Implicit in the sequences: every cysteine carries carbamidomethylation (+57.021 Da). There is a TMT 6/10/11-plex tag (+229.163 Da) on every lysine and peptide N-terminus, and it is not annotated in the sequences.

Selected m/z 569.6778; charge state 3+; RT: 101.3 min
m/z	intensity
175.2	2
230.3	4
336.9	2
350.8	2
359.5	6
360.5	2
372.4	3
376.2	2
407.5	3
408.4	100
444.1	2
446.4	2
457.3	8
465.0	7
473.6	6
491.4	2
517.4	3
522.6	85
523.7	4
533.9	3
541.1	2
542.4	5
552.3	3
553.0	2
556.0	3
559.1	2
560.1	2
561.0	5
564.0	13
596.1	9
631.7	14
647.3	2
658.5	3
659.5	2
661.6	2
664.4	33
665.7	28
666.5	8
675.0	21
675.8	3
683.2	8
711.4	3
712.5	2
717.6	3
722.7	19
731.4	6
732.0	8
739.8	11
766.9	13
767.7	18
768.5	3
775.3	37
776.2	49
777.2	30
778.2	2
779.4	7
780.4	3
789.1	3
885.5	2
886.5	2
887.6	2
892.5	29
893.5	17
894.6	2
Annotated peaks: 175.2: y1 | 408.4: b3^2 | 446.4: y4 | 517.4: y5 | 522.6: b5^2 | 564.0: p-18^3 | 596.1: b6^2 | 631.7: b7^2 | 664.4: y6 | 675.0: b8^2 | 683.2: y10^2 | 722.7: b9-18^2 | 766.9: b10^2 | 779.4: y7 | 780.4: y7 M+1 | 892.5: y8 | 893.5: y8 M+1
Best candidate: LKDLDFASLAR 99%
Chemical formula: C72[13C]8H133N17[15N]2O21; Calculated monoisotopic mass: 1706.0133 Da; Precursor error: -1.0 ppm; Cleavages seen: 8 of 10; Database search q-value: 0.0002; From protein: ATP-dependent RNA helicase DDX55 (DDX55, Q8NHQ9); Position in protein: 443-453; Protein's organism: Homo sapiens; Neutral mass: 1706.012 Da; Stretches of unproven order: K2-D3, L9-A10

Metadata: Species of origin: Homo sapiens. Conditions of this sample: fraction: 2. Digestion was done with trypsin. Instrument: Orbitrap Fusion Lumos, CID. Fragment tolerance: 0.5 m/z.